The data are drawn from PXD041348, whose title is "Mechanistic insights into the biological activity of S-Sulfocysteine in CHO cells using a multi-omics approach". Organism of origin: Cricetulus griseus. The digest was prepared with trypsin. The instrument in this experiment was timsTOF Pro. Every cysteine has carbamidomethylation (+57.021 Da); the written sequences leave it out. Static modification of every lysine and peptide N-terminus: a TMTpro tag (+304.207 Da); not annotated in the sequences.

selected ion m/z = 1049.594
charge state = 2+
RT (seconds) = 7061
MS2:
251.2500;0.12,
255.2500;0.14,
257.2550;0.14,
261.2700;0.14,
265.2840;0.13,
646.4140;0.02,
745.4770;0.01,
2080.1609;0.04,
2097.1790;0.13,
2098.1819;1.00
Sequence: DLLVQQASQCLSK
Estimated confidence: uncertain
Measured neutral mass: 2097.173 Da
Matched peaks: b3 at 646.4140, b4 at 745.4770, p at 2098.1819